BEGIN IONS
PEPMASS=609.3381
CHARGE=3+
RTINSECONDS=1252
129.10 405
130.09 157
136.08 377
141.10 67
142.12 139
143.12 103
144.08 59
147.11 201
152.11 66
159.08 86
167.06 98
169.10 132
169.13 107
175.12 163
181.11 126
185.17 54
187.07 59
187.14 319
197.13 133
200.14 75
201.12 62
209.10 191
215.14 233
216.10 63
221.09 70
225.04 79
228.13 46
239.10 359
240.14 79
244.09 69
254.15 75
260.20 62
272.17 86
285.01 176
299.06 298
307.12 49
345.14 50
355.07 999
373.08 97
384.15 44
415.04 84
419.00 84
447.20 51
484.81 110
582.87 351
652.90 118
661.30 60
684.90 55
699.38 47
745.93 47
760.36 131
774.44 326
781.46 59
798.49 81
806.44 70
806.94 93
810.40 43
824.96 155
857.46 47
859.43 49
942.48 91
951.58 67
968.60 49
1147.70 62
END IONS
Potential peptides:
1) ITGGEGM[+15.9949]PVGIGTIVRPR (prob. 0.90)
Calculated mass: 1824.9880 Da
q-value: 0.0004
Species: Nitrospira moscoviensis
Observed mass: 1824.992 Da
Ions assigned: 175.12 y1, 187.14 a2, 197.13 b2-18, 215.14 b2, 216.10 TGG internal, 228.13 GIG internal, 244.09 GGE internal, 254.15 b3-18, 272.17 y2, 345.14 TGGE internal, 484.81 y9^2+, 582.87 y11^2+, 652.90 y13-64^2+, 684.90 y13^2+, 774.44 y16-64^2+, 781.46 y7-17, 798.49 y7, 806.44 y16^2+, 806.94 y16^2+ M+1, 951.58 y9-17, 968.60 y9, 1147.70 y11-17

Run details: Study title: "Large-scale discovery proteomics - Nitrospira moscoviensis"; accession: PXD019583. Organism of origin: Nitrospira moscoviensis. Recorded for this sample: strain: M-1; genome: NZ_CP011801.1; material: cells; medium: NOB mineral salts medium with nitrite; setting: membrane bioreactor, steady state; extract: membrane protein fraction (DDM solubilised). Proteolysis: trypsin. The mass spectrometer was Q Exactive.